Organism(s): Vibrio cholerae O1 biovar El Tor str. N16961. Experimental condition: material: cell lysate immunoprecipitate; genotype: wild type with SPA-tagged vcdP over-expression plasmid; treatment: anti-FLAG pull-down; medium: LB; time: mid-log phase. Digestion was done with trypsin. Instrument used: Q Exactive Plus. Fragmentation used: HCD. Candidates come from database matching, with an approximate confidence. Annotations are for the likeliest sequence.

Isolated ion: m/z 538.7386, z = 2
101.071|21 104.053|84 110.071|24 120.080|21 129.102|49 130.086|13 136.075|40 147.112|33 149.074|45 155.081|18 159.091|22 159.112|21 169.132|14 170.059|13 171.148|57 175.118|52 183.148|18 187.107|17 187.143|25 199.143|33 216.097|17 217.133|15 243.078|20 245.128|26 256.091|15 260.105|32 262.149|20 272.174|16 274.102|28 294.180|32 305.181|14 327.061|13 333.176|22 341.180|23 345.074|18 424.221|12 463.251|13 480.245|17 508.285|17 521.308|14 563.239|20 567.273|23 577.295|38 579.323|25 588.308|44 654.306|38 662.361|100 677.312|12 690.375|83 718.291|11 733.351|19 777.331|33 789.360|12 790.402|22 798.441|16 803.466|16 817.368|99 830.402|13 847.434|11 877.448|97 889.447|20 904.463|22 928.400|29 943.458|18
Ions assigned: 101.07 is immonium Q, 104.05 is immonium M, 120.08 is immonium F, 129.10 is y1-H2O, 130.09 is y1-NH3, 136.08 is immonium Y, 147.11 is y1, 243.08 is b2-NH3, 260.11 is b2, 333.18 is y3, 480.25 is y4, 567.27 is y5, 654.31 is y6, 817.37 is y7, 928.40 is y8-NH3
Match: MQYSSFGEK (99%)
Modified residues: none; Precursor error: -1.7 ppm; Protein: Valine-pyruvate aminotransferase (VC_0019, Q9KVW9); Protein's organism: Vibrio cholerae; Order not fixed by the main ion series: M1-Q2, G7-E8